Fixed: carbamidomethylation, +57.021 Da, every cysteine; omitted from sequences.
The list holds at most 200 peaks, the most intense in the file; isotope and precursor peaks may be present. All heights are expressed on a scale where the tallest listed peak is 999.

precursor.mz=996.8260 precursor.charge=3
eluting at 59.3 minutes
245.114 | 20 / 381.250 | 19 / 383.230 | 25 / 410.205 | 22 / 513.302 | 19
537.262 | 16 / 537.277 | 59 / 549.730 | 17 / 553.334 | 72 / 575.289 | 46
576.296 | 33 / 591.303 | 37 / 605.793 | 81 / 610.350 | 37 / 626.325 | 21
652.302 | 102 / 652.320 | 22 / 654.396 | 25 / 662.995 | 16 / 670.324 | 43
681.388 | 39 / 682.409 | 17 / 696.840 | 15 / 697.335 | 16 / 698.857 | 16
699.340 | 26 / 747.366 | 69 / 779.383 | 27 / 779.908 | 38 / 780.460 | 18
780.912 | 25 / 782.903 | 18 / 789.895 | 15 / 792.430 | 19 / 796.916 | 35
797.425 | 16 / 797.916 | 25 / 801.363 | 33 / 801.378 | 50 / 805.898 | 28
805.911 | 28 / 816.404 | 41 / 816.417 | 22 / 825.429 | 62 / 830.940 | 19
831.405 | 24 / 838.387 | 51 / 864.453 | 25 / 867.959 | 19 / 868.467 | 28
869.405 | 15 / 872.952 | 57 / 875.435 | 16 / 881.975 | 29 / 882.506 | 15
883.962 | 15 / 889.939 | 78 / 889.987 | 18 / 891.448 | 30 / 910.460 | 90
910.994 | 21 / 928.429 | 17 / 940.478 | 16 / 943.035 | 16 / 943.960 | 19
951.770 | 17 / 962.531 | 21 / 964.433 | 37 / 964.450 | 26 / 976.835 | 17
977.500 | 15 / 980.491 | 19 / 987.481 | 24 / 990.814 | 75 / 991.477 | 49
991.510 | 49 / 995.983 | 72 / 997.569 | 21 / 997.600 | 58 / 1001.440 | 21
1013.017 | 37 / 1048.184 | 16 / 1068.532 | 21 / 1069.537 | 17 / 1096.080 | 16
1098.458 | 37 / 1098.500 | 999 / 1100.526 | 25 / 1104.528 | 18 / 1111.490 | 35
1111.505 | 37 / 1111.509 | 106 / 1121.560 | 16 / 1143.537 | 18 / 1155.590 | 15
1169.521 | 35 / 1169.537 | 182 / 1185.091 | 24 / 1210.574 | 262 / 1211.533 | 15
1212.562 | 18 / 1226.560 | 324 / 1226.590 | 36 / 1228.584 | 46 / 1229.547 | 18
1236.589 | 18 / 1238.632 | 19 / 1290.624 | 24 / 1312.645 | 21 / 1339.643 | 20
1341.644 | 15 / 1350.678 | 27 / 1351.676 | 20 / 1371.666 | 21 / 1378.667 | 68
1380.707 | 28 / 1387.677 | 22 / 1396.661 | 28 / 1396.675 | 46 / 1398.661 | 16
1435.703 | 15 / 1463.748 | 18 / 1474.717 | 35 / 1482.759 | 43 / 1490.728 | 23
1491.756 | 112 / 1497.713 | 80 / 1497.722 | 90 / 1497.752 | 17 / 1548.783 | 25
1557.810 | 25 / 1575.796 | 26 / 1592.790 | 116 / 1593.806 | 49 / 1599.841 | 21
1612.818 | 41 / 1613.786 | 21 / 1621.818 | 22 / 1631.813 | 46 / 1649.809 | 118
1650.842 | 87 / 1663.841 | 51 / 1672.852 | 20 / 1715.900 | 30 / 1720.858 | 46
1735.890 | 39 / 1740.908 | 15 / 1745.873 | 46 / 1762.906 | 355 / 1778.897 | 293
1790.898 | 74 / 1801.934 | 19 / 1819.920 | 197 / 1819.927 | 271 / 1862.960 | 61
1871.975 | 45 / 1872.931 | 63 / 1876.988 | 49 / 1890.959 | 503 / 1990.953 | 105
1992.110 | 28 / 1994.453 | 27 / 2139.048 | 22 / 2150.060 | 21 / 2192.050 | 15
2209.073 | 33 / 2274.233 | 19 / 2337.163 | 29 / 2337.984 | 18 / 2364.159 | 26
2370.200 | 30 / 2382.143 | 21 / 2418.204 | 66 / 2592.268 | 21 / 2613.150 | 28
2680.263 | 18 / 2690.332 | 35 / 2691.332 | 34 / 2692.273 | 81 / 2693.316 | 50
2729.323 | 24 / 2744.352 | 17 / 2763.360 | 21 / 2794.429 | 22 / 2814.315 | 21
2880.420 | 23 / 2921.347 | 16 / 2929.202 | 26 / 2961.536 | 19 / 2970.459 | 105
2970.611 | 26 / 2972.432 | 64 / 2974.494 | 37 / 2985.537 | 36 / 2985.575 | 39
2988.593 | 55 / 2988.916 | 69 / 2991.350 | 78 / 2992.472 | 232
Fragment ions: 381.250 int. VPAL, 383.230 int. PALT, 410.205 int. VYF, 537.277 y4, 553.334 int. PALTGL, 605.793 b11²⁺, 652.302 y5, 670.324 y11²⁺, 796.916 b15²⁺, 797.425 b15²⁺ M+1, 801.378 b8, 805.898 y14²⁺, 816.404 b16-H2O²⁺, 838.387 y6, 872.952 b17-H2O²⁺, 889.939 y16²⁺, 910.460 b18²⁺, 964.433 b9, 990.814 precursor-H2O³⁺, 1001.440 y7, 1013.017 y18²⁺, 1098.500 y8, 1111.505 b10, 1169.537 y9, 1210.574 b11, 1226.560 y10, 1226.590 b23²⁺, 1290.624 b24²⁺, 1339.643 y11, 1350.678 a13, 1351.676 a13 M+1, 1378.667 b13, 1396.661 y12, 1398.661 b26-H2O²⁺, 1435.703 y26-NH3²⁺, 1463.748 a14, 1474.717 b14-NH3, 1491.756 b14, 1497.713 y13, 1575.796 b15-NH3, 1592.790 b15, 1593.806 b15 M+1, 1621.818 a16, 1631.813 b16-H2O, 1649.809 b16, 1663.841 y15-H2O, 1745.873 b17-NH3, 1762.906 b17, 1778.897 y16, 1801.934 b18-H2O, 1819.920 b18, 1862.960 a19, 1872.931 b19-H2O, 1890.959 b19, 2337.163 b22, 2814.315 b26
Interpretation: TEKDNGGVYFVPALTGLGAPYWDQYAR, probability 0.99
Molecular formula: C138H198N34O41; Share of listed intensity explained: 53%; Backbone bonds with an ion: 17 of 26; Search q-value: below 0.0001; Protein's organism: Chryseobacterium nematophagum; Neutral mass: 2987.456 Da; Order not shown by the fragments: T1-V8, P12-A13, Y25-A26

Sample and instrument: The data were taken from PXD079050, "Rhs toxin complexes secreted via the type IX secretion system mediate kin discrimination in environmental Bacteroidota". Organism(s): Chryseobacterium nematophagum. Conditions of this sample: material: culture supernatant (secreted proteins); time: overnight culture; extract: TCA precipitation. Proteins were proteolysed with trypsin. Analysis was carried out on timsTOF HT.